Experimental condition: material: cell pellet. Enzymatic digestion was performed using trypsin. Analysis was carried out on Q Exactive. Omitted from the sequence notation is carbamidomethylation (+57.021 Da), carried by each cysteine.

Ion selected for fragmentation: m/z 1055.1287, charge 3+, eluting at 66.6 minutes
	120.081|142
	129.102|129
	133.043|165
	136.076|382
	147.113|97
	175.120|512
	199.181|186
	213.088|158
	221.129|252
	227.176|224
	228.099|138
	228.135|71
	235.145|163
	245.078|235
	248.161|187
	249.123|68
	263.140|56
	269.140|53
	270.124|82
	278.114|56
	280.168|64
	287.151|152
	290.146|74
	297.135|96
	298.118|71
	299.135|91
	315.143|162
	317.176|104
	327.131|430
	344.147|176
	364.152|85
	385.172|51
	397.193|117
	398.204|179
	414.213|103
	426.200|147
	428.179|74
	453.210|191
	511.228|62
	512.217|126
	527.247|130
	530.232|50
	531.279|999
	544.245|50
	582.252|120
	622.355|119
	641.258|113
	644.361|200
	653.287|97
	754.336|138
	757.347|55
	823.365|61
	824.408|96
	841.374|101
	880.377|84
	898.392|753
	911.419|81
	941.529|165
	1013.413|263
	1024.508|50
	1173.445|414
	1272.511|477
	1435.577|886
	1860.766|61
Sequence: QWVDEVTALCTPDNVYVCDGSTAEYDR
How sure: 0.99
Not ruled out: -
Mods: only the fixed ones | Calculated monoisotopic mass: 3162.3546 Da | Cleavages seen: 16 of 26 | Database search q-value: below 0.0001 | From protein: Phosphoenolpyruvate carboxykinase [GTP] (pckG, A0AA87NJW4) | Protein positions: 13-39 | Precursor neutral mass: 3162.364 Da
Assigned peaks: y1 175.12 | y2 290.15 | y3 453.21 | y4 582.25 | y5 653.29 | y6 754.34 | y7 841.37 | y8 898.39 | y9 1013.41 | y10 1173.45 | y11 1272.51 | y12 1435.58 | y16 1860.77 | b2 315.14 | b3 414.21 | b6 757.35 | y7-H2O 823.37 | y8-H2O 880.38 | b2-H2O 297.14 | b2-NH3 298.12 | b3-NH3 397.19 | b4-H2O 511.23 | b4-NH3 512.22 | b5-NH3 641.26 | b8-H2O 911.42 | b9-H2O 1024.51 | a2 287.15 | int PD 213.09 | int VY-CO 235.15 | int DE 245.08 | int VY 263.14 | int PDN 327.13 | int VDE 344.15 | int PDNV 426.20 | int TPDN 428.18 | imm. C(cam) 133.04 | imm. Y 136.08
Likely co-fragmented peptide: TFDADYNLINPSIIPADTK (2+), giving y1 147.11 | y2 248.16 | b2 249.12 | b3 364.15 | y5 531.28 | y6 644.36 | y9 941.53